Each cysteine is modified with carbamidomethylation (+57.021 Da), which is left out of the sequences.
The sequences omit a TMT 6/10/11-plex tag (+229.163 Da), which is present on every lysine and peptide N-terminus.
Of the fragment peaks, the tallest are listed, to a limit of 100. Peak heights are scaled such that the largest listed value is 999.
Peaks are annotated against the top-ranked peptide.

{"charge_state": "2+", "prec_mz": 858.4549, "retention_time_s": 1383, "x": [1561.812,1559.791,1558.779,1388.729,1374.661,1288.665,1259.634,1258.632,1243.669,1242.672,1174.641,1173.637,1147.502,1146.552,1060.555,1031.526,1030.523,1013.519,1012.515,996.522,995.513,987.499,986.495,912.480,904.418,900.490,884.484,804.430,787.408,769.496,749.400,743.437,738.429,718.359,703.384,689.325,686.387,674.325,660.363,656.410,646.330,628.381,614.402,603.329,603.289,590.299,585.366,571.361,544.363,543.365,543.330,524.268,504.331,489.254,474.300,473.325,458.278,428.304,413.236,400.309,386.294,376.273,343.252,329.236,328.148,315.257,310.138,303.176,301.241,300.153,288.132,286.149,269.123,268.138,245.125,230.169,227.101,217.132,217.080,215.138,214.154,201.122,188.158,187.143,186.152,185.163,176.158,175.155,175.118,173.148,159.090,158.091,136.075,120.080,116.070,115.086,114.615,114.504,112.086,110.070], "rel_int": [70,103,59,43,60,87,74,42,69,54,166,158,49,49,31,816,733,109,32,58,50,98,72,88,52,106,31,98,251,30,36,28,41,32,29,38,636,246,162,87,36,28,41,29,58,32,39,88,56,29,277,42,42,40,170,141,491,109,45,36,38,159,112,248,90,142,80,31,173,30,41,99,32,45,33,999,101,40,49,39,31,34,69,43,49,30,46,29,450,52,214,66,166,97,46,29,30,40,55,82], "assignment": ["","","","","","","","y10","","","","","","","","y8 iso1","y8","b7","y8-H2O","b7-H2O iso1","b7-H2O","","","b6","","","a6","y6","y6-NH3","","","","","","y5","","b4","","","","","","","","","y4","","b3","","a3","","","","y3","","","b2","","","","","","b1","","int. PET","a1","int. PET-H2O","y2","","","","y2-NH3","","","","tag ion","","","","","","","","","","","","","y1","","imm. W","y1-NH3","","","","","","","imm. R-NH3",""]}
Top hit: LDIDPETITWQR
Match confidence: very high, 99%
Molecular formula: C74[13C]4H123N18[15N]O24
Intensity explained: 54%
Bond coverage: 10 of 11
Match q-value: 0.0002

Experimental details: The proteins underwent trypsin digestion. These are HCD spectra.